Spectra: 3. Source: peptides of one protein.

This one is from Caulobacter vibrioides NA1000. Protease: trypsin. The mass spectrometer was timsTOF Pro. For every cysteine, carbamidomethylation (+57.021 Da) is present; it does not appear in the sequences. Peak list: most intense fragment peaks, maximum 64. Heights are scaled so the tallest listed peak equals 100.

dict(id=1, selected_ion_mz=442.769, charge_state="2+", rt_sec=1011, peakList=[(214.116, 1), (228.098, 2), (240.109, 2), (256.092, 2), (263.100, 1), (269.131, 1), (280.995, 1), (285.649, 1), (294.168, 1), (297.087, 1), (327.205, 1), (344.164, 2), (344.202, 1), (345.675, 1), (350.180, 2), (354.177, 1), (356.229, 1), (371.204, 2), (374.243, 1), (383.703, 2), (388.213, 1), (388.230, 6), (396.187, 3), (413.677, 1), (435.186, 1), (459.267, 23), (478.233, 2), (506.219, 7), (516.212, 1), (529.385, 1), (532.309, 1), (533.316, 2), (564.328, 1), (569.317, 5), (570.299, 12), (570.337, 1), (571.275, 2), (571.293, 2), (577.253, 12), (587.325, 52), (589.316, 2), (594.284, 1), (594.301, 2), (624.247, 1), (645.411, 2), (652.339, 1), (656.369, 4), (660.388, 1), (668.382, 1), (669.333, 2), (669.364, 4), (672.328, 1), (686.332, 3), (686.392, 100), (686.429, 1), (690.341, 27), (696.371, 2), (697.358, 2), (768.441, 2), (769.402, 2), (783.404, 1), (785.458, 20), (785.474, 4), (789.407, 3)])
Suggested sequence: VVVQANVR
Probability: 0.99
Could also be: none
Peak labels: 686.392 = y6 | 587.325 = y5 | 459.267 = y4 | 785.458 = y7 | 570.299 = y5-NH3 | 388.230 = y3 | 669.364 = y6-NH3 | 371.204 = y3-NH3 | 768.441 = y7-NH3 | 214.116 = NV internal | 294.168 = y5(2+) | 285.649 = y5-NH3(2+)

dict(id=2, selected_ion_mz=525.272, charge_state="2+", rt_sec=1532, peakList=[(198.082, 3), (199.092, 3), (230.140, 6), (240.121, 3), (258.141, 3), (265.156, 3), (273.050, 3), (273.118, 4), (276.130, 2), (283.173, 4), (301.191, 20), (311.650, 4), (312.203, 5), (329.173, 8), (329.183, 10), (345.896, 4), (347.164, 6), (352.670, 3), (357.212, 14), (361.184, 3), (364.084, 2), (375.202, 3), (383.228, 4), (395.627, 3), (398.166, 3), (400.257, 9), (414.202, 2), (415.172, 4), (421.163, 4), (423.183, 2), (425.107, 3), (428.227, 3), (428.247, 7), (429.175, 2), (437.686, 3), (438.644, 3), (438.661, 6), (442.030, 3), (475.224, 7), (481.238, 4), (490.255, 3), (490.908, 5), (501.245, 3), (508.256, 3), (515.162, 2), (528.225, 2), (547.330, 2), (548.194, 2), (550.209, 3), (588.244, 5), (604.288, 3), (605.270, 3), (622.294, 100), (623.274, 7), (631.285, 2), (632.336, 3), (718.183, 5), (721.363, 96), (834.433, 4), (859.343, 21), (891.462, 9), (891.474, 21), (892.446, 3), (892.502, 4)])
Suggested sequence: ASGLVFQGDR
Probability: 0.99
Could also be: none
Peak labels: 622.294 = y5 | 721.363 = y6 | 891.474 = y8 | 357.212 = SGLV internal | 329.183 = b4 | 400.257 = a5 | 475.224 = y4 | 428.247 = b5 | 347.164 = y3 | 834.433 = y7 | 273.118 = y2-NH3 | 311.650 = y5(2+) | 481.238 = y9-NH3(2+) | 375.202 = VFQ internal | 604.288 = y5-H2O | 352.670 = y6-NH3(2+) | 361.184 = y6(2+) | 605.270 = y5-NH3

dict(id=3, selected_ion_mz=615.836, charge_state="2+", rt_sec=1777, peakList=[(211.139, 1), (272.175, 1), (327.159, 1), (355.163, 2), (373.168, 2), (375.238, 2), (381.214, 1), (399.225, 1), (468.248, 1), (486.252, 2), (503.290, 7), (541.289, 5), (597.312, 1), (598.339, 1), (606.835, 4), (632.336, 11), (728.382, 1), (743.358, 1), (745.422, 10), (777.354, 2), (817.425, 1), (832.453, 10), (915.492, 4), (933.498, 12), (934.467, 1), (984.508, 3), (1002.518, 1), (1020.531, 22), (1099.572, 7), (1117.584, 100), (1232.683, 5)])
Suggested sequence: IPSTSLEQSLR
Probability: 0.99
Could also be: none
Peak labels: 1117.584 = y10 | 1020.531 = y9 | 933.498 = y8 | 632.336 = y5 | 832.453 = y7 | 745.422 = y6 | 503.290 = y4 | 1099.572 = y10-H2O | 915.492 = y8-H2O | 606.835 = precursor-H2O(2+) | 486.252 = b5 | 373.168 = PSTS internal | 375.238 = y3 | 381.214 = b4-H2O | 399.225 = b4 | 728.382 = b7 | 1002.518 = y9-H2O | 468.248 = b5-H2O

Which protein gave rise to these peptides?
AcrB-family cation/multidrug efflux pump (CCNA_02809, A0A0H3CBK5).

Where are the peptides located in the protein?
IPSTSLEQSLR (602-612), ASGLVFQGDR (782-791), VVVQANVR (855-862).

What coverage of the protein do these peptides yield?
Of the 1080 residues in the protein, the peptides cover 29, or 3%.